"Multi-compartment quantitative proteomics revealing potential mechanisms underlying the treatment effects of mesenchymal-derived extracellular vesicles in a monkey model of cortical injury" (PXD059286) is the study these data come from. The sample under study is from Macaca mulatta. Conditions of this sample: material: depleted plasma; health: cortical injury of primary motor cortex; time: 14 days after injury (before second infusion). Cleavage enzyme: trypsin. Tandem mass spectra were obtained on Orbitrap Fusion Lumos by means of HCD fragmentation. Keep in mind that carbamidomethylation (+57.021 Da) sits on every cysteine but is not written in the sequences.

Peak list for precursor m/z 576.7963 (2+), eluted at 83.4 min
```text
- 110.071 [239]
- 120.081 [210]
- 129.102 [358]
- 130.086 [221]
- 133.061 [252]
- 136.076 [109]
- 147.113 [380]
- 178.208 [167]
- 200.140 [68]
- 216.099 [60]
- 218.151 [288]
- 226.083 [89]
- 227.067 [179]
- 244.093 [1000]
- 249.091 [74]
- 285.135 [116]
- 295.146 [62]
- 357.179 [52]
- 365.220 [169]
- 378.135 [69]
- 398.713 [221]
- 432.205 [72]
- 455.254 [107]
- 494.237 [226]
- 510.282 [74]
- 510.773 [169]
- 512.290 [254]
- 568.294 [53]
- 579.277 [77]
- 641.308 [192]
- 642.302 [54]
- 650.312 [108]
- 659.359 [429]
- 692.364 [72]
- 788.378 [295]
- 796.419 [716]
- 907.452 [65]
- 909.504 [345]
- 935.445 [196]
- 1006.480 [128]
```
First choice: DQIHFFFAK
Confidence: 0.99
Lower-ranked matches: nothing close
Modifications: none
Chemical formula: C57H77N13O13
Calculated monoisotopic mass: 1151.5764 Da
Error: +1.4 ppm
Backbone bonds with an ion: 7 of 8
Neutral mass: 1151.578 Da
Specificity: one end was not made by the enzyme
Residues the ladder does not order: D1-Q2
Interpreted peaks:
```text
- 110.071 [239] [immonium H]
- 120.081 [210] [immonium F]
- 129.102 [358] [y1-H2O+]
- 130.086 [221] [y1-NH3+]
- 133.061 [252] [?]
- 136.076 [109] [?]
- 147.113 [380] [y1+]
- 178.208 [167] [?]
- 200.140 [68] [y2-H2O+]
- 216.099 [60] [a2+]
- 218.151 [288] [y2+]
- 226.083 [89] [b2-H2O+]
- 227.067 [179] [b2-NH3+]
- 244.093 [1000] [b2+]
- 249.091 [74] [?]
- 285.135 [116] [internal-HF]
- 295.146 [62] [internal-FF]
- 357.179 [52] [b3+]
- 365.220 [169] [y3+]
- 378.135 [69] [?]
- 398.713 [221] [y6++]
- 432.205 [72] [internal-HFF]
- 455.254 [107] [y7++]
- 494.237 [226] [b4+]
- 510.282 [74] [?]
- 510.773 [169] [y8-NH3++]
- 512.290 [254] [y4+]
- 568.294 [53] [?]
- 579.277 [77] [internal-HFFF]
- 641.308 [192] [b5+]
- 642.302 [54] [?]
- 650.312 [108] [?]
- 659.359 [429] [y5+]
- 692.364 [72] [?]
- 788.378 [295] [b6+]
- 796.419 [716] [y6+]
- 907.452 [65] [a7+]
- 909.504 [345] [y7+]
- 935.445 [196] [b7+]
- 1006.480 [128] [b8+]
```